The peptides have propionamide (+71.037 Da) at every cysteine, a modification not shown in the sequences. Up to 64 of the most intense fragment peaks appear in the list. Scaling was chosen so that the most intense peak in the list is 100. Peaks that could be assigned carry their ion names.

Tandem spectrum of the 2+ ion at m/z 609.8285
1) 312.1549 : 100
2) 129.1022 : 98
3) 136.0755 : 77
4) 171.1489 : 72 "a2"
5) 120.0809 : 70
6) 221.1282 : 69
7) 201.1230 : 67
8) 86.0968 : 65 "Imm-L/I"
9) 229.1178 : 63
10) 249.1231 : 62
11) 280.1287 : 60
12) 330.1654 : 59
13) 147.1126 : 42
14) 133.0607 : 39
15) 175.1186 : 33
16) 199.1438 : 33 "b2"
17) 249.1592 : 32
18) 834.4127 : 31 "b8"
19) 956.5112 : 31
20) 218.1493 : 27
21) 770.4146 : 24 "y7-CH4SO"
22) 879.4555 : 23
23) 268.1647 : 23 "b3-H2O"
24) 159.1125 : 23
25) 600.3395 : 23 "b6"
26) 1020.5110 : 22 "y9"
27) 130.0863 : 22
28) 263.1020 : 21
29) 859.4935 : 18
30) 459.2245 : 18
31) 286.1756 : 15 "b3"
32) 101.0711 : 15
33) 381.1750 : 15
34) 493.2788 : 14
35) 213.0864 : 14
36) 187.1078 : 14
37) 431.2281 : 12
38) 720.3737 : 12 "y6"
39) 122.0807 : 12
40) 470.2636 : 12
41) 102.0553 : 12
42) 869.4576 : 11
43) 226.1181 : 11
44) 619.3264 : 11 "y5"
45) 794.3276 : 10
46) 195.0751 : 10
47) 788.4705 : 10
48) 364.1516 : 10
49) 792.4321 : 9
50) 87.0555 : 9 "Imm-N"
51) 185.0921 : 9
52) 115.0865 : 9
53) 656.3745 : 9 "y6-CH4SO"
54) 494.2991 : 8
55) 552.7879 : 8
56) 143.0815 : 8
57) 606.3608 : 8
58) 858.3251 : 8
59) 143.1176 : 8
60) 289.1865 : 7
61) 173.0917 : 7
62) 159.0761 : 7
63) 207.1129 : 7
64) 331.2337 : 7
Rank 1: VVSVNTSM(ox)RPL [0.55]

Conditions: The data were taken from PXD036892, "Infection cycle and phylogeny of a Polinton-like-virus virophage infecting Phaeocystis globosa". Recorded for this sample: method: Q Exactive HF. Proteins were digested with trypsin. Note that fragmentation was by HCD.